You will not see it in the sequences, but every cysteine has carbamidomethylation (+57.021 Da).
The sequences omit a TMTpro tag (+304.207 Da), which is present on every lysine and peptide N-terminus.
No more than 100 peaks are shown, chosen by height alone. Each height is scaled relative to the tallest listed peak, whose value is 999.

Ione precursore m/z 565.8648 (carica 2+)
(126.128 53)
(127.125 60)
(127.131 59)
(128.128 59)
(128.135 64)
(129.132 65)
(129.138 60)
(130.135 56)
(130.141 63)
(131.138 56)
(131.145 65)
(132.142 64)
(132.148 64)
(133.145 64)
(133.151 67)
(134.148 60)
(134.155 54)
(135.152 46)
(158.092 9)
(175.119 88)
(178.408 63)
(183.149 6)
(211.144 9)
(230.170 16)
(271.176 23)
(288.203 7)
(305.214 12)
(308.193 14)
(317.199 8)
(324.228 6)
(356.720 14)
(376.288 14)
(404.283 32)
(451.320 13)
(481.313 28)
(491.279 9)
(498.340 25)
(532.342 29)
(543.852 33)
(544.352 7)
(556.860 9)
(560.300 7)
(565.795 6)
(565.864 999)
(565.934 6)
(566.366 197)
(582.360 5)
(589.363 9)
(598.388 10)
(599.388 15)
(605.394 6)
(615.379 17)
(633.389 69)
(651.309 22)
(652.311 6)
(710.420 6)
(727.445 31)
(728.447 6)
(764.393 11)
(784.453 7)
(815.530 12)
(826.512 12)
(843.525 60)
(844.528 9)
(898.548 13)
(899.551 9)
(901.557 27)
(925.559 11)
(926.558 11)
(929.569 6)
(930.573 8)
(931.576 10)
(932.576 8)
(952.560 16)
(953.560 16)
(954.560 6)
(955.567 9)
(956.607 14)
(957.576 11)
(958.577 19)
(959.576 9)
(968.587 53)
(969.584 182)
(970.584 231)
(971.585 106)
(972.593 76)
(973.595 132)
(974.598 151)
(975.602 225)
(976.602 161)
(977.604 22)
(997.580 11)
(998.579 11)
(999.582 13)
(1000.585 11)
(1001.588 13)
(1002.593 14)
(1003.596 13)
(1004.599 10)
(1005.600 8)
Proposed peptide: VQTPLLR, high, 99%
Mods: only the fixed ones | Elemental formula: C45[13C]7H92N12[15N]2O13 | Precursor mass error: +0.6 ppm | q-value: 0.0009 | Organism: Homo sapiens | Residues the ladder does not order: P4-L5
Peaks accounted for: 126.128 [reporter ion], 127.125 [reporter ion], 127.131 [reporter ion], 128.128 [reporter ion], 128.135 [reporter ion], 129.132 [reporter ion], 129.138 [reporter ion], 130.135 [reporter ion], 130.141 [reporter ion], 131.138 [reporter ion], 131.145 [reporter ion], 132.142 [reporter ion], 132.148 [reporter ion], 133.145 [reporter ion], 133.151 [reporter ion], 134.148 [reporter ion], 134.155 [reporter ion], 135.152 [reporter ion], 158.092 [y1-NH3], 175.119 [y1], 271.176 [y2-NH3], 288.203 [y2], 305.214 [intact tag], 324.228 [int PLL], 376.288 [a1], 404.283 [b1], 481.313 [y4-NH3], 498.340 [y4], 532.342 [b2], 556.860 [precursor-H2O 2+], 565.864 [precursor 2+], 566.366 [precursor 2+ M+1], 582.360 [y5-NH3], 599.388 [y5], 605.394 [a3], 615.379 [b3-H2O], 633.389 [b3], 710.420 [y6-NH3], 727.445 [y6], 728.447 [y6 M+1], 815.530 [a5], 843.525 [b5], 844.528 [b5 M+1], 956.607 [b6]

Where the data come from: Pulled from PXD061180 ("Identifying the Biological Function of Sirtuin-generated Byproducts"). Species sampled: Homo sapiens. Sample details: strain: HCT116; material: cell lysate; extract: soluble fraction after 48-58 °C heat gradient; multiplexed treatments: water control, O-acetyl-ADP-ribose, ADP-ribose, nicotinamide, NAD, AMP (1 mM each). Protease used: trypsin. Which instrument and fragmentation? Orbitrap Fusion Lumos and HCD.